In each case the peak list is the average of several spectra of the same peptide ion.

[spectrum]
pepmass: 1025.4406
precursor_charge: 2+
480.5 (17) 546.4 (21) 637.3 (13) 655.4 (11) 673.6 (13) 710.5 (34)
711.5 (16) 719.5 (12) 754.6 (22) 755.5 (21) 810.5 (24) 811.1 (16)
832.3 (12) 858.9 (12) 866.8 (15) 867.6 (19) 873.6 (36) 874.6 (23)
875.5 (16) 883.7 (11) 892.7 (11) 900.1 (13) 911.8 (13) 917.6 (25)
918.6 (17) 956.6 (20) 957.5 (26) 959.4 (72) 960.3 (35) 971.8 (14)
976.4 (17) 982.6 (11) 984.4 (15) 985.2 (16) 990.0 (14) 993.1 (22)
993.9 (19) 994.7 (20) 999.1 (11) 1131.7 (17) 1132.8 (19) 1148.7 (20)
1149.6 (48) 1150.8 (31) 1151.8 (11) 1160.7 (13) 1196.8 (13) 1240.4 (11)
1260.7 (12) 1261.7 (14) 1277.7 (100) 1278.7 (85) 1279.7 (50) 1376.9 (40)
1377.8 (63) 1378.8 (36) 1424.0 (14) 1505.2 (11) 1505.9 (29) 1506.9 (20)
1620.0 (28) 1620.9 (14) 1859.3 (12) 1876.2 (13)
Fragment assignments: y4 480.5, y6 710.5, y7 873.6, y9 1149.6, y10 1278.7, y11 1377.8, y13 1505.9, y14 1620.0, y14²⁺ 810.5, y16²⁺ 917.6, b7 673.6, y10-H2O 1260.7, y10-NH3 1261.7, b7-H2O 655.4, b8-H2O 754.6, b11-NH3 1160.7, y6 M+1 711.5, y7 M+1 874.6, y9 M+1 1150.8, y10 M+1 1279.7, y11 M+1 1378.8, y13 M+1 1506.9, y14 M+1 1620.9
ID: DTTLNGAVEQ[Deamidated]M[Oxidation]YTEM[Oxidation]ASR (0.99)
Elemental formula: C82H132N22O35S2 | Calculated mass: 2048.8667 Da | Bonds covered: 9 of 17 | Order not fixed by the main ion series: D1-T2, T3-L4, G6-A7, Q10-M11, T13-E14, M15-R18

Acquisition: The sample was sourced from Arabidopsis thaliana. Fragmentation used: CID. Low-resolution MS/MS; allow 0.5 m/z on fragment masses.